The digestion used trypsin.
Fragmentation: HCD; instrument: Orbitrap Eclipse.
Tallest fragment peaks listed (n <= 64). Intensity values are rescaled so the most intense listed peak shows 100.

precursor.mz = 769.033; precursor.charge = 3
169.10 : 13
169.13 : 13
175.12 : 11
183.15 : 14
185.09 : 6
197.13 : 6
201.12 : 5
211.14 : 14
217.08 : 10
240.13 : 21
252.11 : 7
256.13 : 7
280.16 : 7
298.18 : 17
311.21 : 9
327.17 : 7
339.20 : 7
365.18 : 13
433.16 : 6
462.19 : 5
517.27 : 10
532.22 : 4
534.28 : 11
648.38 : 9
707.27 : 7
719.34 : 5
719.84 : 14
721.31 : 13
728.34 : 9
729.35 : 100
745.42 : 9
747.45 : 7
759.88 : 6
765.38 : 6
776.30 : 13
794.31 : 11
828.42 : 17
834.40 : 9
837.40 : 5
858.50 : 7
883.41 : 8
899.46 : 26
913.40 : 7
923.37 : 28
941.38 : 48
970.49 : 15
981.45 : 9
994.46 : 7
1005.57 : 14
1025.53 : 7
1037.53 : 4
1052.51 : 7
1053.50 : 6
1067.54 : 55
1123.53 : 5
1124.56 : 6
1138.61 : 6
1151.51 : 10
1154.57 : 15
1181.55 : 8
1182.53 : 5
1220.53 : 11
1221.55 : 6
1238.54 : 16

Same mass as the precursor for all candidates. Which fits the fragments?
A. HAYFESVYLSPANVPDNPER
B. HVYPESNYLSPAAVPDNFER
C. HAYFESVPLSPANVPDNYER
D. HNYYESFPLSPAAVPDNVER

Result: D, HNYYESFPLSPAAVPDNVER.

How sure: 0.99
Fragment matches: 729.35 = y_6; 1067.54 = y_10; 941.38 = b_7; 923.37 = b_7-H2O; 899.46 = y_8; 240.13 = int PAA; 298.18 = int PLS; 828.42 = y_7; 1238.54 = b_10; 970.49 = y_9; 1154.57 = y_11; 211.14 = int PL; 183.15 = int PL-CO; 169.10 = int PA; 169.13 = int VP-CO; 776.30 = b_6-H2O; 365.18 = y_6^2+; 175.12 = y_1; 794.31 = b_6; 1220.53 = b_10-H2O; 534.28 = y_10^2+; 1151.51 = b_9; 217.08 = int ES; 517.27 = y_4; 339.20 = int PAAV; 252.11 = b_2; 707.27 = b_5; 256.13 = int SPA; 327.17 = int SPAA; 280.16 = int PLS-H2O; 197.13 = int VP; 185.09 = int SP; 201.12 = int LS; 462.19 = b_7-H2O^2+; 837.40 = b_15^2+